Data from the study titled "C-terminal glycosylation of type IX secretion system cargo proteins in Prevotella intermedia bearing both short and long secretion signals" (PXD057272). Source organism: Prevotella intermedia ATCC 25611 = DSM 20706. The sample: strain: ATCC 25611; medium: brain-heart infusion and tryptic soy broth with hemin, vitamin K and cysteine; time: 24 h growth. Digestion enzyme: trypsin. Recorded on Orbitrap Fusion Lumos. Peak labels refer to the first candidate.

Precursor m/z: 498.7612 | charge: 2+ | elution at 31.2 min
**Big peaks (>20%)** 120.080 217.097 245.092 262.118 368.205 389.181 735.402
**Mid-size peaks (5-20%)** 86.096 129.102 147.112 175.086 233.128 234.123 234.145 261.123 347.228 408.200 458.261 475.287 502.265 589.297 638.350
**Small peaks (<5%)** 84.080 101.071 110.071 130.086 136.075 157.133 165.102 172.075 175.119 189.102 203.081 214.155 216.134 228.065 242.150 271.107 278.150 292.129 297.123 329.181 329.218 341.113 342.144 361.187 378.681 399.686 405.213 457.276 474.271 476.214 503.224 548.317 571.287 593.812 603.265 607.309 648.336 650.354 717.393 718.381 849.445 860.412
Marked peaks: y1 (147.112), y2 (234.145), y3 (347.228), y4 (475.287), y5 (638.350), y6 (735.402), y6²⁺ (368.205), y7 (849.445), b2 (262.118), y1-H2O (129.102), y1-NH3 (130.086), y2-H2O (216.134), y3-H2O (329.218), y4-H2O (457.276), y4-NH3 (458.261), y6-H2O (717.393), y6-NH3 (718.381), b2-NH3 (245.092), b3-NH3 (342.144), a2 (234.123), int QL-CO (214.155), int PY-CO (233.128), int QL (242.150), int PY (261.123), int YQ (292.129), int QLS (329.181), int PYQ (389.181), int YQL (405.213), int PYQL (502.265), int NPYQ (503.224), int PYQLS (589.297), imm. K-NH3 (84.080), imm. L/I (86.096), imm. Q (101.071), imm. F (120.080), imm. Y (136.075)
Peptide: FNPYQLSK
Estimated confidence: 99%
Formula: C47H69N11O13; Error: +0.2 ppm; Bond coverage: 7 of 7; Measured neutral mass: 995.508 Da